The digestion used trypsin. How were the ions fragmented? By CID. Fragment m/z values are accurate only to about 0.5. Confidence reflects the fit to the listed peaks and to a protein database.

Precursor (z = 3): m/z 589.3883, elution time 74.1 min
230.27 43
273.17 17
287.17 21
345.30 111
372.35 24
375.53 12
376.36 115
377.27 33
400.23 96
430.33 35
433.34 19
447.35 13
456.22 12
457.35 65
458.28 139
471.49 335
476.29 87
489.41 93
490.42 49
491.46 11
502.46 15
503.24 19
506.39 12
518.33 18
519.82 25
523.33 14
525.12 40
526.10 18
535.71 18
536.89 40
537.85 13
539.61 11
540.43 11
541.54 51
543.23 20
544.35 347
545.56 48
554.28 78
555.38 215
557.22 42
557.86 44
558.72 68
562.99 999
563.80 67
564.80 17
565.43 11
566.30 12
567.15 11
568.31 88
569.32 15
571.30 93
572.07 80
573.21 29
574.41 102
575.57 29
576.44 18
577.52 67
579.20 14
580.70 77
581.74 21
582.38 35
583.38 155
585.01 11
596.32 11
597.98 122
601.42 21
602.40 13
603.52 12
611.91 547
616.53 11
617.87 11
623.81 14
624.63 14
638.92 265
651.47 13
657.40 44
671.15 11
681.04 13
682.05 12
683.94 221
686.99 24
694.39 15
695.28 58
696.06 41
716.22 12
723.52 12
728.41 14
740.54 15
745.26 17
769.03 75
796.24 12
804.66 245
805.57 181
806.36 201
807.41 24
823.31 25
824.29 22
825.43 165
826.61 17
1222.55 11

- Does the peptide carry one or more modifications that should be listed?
  Yes, the peptide has a TMT 6/10/11-plex tag on the N-terminus, a TMT 6/10/11-plex tag on K5 and a TMT 6/10/11-plex tag on K11.

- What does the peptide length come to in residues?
  The peptide is 11 residues long.

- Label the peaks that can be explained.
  [(376.36, "y(1)"), (544.35, "y(3)"), (657.40, "y(4)"), (825.43, "y(6)"), (683.94, "y(9)++"), (287.17, "b(1)"), (400.23, "b(2)"), (471.49, "b(5)++"), (519.82, "b(6)++"), (555.38, "b(7)++"), (611.91, "b(8)++"), (430.33, "y(2)-NH3"), (686.99, "b(10)-H2O++"), (372.35, "a(2)"), (377.27, "y(1) iso1"), (826.61, "y(6) iso1")]

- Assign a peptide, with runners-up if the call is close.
  [+229.1629]-GLPSK[+229.1629]PALPAK[+229.1629], 99%

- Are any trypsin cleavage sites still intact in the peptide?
  No site was missed.

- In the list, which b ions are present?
  b1, b2, b5, b6, b7 and b8.

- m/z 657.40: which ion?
  The peak at m/z 657.40 is y(4): the last 4 residues (LPAK), charge 1+.